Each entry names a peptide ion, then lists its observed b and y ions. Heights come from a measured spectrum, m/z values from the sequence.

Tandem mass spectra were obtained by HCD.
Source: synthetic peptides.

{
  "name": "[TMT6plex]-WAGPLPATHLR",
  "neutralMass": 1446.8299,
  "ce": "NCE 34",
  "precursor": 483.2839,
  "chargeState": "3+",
  "peakList": {"175.119": [5, "y1"],"263.658": [1, "y4++"],"288.203": [3, "y2"],"299.177": [1, "y5++"],"347.703": [21, "y6++"],"416.250": [4, "b1"],"425.262": [5, "y3"],"487.287": [7, "b2"],"526.310": [15, "y4"],"544.308": [100, "b3"],"597.347": [18, "y5"],"641.361": [2, "b4"],"694.399": [68, "y6"],"754.445": [17, "b5"],"807.484": [3, "y7"]}
}

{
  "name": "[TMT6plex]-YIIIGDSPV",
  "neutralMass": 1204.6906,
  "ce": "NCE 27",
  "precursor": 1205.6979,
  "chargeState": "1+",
  "peakList": {"215.139": [4, "y2"],"393.234": [17, "b1"],"506.318": [37, "b2"],"587.304": [6, "y6"],"619.402": [69, "b3"],"700.388": [3, "y7"],"732.486": [72, "b4"],"789.507": [15, "b5"],"813.472": [2, "y8"],"904.534": [100, "b6"],"991.566": [76, "b7"],"1088.619": [14, "b8"]}
}

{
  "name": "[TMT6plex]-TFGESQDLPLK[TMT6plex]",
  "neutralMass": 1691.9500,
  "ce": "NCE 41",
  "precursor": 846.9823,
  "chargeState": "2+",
  "peakList": {"331.218": [58, "b1"],"376.276": [85, "y1"],"478.286": [25, "b2"],"489.360": [14, "y2"],"535.308": [23, "b3"],"586.413": [99, "y3"],"664.350": [41, "b4"],"699.497": [31, "y4"],"751.382": [15, "b5"],"814.524": [4, "y5"],"879.441": [12, "b6"],"942.582": [2, "y6"],"994.468": [100, "b7"],"1029.614": [3, "y7"],"1107.552": [10, "b8"],"1204.605": [2, "b9"],"1215.678": [2, "y9"]}
}

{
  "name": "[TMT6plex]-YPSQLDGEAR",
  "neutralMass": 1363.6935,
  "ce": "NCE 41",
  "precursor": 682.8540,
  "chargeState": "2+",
  "peakList": {"175.119": [49, "y1"],"246.156": [76, "y2"],"375.199": [1, "y3"],"393.234": [53, "b1"],"432.220": [100, "y4"],"490.286": [2, "b2"],"547.247": [6, "y5"],"577.318": [10, "b3"],"660.331": [5, "y6"],"705.377": [20, "b4"],"788.390": [3, "y7"],"818.461": [3, "b5"],"875.422": [8, "y8"],"933.488": [9, "b6"],"972.474": [41, "y9"],"990.509": [6, "b7"],"1119.552": [4, "b8"]}
}

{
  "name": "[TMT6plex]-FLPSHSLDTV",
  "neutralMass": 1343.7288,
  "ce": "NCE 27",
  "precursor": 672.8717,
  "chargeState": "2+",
  "peakList": {"110.071": [2, "imm(H)"],"219.134": [3, "y2"],"334.161": [2, "y3"],"377.239": [2, "b1"],"406.237": [12, "b5++"],"447.245": [1, "y4"],"449.753": [42, "b6++"],"490.323": [8, "b2"],"506.295": [15, "b7++"],"534.277": [3, "y5"],"563.808": [100, "b8++"],"614.332": [41, "b9++"],"671.336": [2, "y6"],"674.407": [7, "b4"],"811.466": [8, "b5"],"855.421": [2, "y8"],"898.498": [3, "b6"]}
}

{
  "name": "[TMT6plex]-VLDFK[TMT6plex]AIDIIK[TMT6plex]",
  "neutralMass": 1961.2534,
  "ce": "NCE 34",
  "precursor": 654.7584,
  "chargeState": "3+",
  "peakList": {"329.239": [20, "b1"],"376.276": [23, "y1"],"442.323": [8, "b2"],"489.360": [13, "y2"],"531.342": [18, "b5++"],"557.350": [52, "b3"],"566.860": [27, "b6++"],"602.444": [46, "y3"],"623.402": [34, "b7++"],"629.929": [6, "y7++"],"680.916": [100, "b8++"],"703.463": [75, "y8++"],"717.471": [17, "y4"],"737.458": [13, "b9++"],"760.976": [8, "y9++"],"794.000": [8, "b10++"],"817.518": [18, "y10++"],"830.555": [5, "y5"],"901.592": [5, "y6"]}
}

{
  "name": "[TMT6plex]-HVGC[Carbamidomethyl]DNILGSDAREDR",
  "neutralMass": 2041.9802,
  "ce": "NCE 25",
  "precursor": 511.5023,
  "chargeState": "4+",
  "peakList": {"175.119": [7, "y1"],"262.163": [5, "b3++"],"290.146": [2, "y2"],"323.667": [53, "y5++"],"342.178": [7, "b4++"],"367.229": [14, "b1"],"399.692": [19, "b5++"],"453.207": [35, "y8++"],"456.713": [51, "b6++"],"466.298": [5, "b2"],"509.749": [100, "y9++"],"513.255": [30, "b7++"],"523.319": [5, "b3"],"559.593": [2, "y15+++"],"566.291": [16, "y10++"],"569.797": [5, "b8++"],"623.313": [19, "y11++"],"680.826": [14, "y12++"],"699.338": [12, "b11++"],"760.842": [5, "y13++"],"761.354": [5, "y6"],"789.352": [7, "y14++"],"798.377": [2, "b5"],"912.419": [7, "b6"],"1025.504": [2, "b7"]}
}

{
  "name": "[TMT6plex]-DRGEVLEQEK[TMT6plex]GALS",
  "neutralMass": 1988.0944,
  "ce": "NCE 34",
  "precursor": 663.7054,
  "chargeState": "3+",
  "peakList": {"106.050": [5, "y1"],"219.134": [25, "y2"],"251.153": [18, "b2++"],"279.664": [5, "b3++"],"344.185": [64, "b4++"],"345.197": [18, "b1"],"393.719": [30, "b5++"],"450.261": [45, "b6++"],"501.298": [16, "b2"],"514.782": [100, "b7++"],"558.320": [14, "b3"],"578.812": [50, "b8++"],"643.333": [45, "b9++"],"687.362": [14, "b4"],"704.450": [32, "y5"],"744.909": [5, "y12++"],"786.431": [16, "b5"],"821.962": [16, "b10++"],"822.960": [11, "y13++"],"833.493": [20, "y6"],"850.473": [25, "b11++"],"885.991": [27, "b12++"],"899.515": [11, "b6"],"961.552": [20, "y7"],"1028.557": [14, "b7"],"1090.594": [14, "y8"],"1203.678": [5, "y9"],"1285.659": [7, "b9"]}
}

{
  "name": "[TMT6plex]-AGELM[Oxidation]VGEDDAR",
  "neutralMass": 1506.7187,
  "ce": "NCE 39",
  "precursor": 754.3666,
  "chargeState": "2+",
  "peakList": {"175.119": [19, "y1"],"246.156": [100, "y2"],"301.207": [10, "b1"],"358.229": [6, "b2"],"361.183": [20, "y3"],"476.210": [5, "y4"],"487.271": [24, "b3"],"600.355": [15, "b4"],"662.274": [3, "y6"],"747.391": [4, "b5"],"761.342": [3, "y7"]}
}